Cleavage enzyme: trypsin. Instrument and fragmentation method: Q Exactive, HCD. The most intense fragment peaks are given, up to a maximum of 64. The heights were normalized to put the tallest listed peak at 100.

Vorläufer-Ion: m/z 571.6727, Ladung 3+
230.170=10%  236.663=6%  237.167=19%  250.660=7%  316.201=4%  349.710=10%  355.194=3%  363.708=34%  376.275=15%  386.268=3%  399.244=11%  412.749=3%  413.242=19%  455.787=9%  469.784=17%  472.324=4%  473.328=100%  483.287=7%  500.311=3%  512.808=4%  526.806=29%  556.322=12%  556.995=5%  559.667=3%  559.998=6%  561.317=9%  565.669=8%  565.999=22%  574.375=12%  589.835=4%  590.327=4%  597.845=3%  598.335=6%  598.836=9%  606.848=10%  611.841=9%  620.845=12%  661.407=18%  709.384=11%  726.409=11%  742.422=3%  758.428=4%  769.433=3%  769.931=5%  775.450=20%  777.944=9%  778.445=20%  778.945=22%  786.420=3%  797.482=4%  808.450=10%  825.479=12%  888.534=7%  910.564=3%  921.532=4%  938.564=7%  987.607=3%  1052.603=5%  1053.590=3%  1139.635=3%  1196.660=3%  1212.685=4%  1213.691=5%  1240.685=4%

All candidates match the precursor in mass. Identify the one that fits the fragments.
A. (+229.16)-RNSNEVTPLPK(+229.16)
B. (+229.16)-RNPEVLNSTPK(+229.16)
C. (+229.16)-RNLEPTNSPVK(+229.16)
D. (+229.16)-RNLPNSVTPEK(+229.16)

The answer is (+229.16)-RNPEVLNSTPK(+229.16), option B. b and y ions with a match: 9 for A, 23 for B, 5 for C and 7 for D.

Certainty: 0.99
Ions assigned:
y2	473.328
b4²⁺	363.708
b7²⁺	526.806
p-NH3³⁺	565.999
y5	775.450
y2²⁺	237.167
b5²⁺	413.242
y4	661.407
b6²⁺	469.784
y1	376.275
b5	825.479
y3	574.375
b9²⁺	620.845
b4	726.409
b4-NH3	709.384
b5-NH3	808.450
intact tag	230.170
b9-H2O²⁺	611.841
y9-NH3²⁺	598.836
b8-H2O²⁺	561.317
p-H2O³⁺	565.669
b2²⁺	250.660
y6	888.534
b2-NH3	483.287
b6	938.564
y9	1213.691
b7	1052.603
a5	797.482
a9	1212.685
b9	1240.685
b6-NH3	921.532
y5-NH3	758.428
a6	910.564
b4-NH3²⁺	355.194
b1	386.268
b2	500.311
y7	987.607
b8	1139.635
y9-NH3	1196.660